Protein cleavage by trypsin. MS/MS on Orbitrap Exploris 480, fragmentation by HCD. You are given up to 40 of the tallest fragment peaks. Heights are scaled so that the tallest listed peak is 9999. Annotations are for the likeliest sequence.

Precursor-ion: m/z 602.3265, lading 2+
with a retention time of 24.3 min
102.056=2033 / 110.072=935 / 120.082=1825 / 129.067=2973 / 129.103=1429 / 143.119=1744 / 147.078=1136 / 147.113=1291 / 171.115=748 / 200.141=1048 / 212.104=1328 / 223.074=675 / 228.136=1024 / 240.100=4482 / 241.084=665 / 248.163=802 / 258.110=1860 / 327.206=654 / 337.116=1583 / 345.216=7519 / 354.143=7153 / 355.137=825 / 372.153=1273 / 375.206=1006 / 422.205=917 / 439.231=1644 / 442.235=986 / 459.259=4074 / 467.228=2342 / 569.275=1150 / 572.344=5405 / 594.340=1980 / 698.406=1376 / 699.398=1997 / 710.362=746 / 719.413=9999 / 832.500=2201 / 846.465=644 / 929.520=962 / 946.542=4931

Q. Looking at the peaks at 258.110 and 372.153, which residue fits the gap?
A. The spacing of 114.043 matches asparagine (N), whose residue mass is 114.043.

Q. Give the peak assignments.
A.
y6: 719.413
y3: 345.216
b3-H2O: 354.143
y5: 572.344
y8: 946.542
b2-H2O: 240.100
y4: 459.259
b4-H2O: 467.228
y7: 832.500
a1: 102.056
b2: 258.110
immonium F: 120.082
y1-H2O: 129.103
internal-NP: 212.104
y1: 147.113
b3: 372.153
internal-NL-CO: 200.141
internal-NL: 228.136
internal-NLF: 375.206
y4-NH3: 442.235
y8-NH3: 929.520
y2: 248.163
b2-NH3: 241.084
y3-H2O: 327.206

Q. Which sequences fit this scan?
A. EQNLFLNPTK
Reliability: almost certain, 99%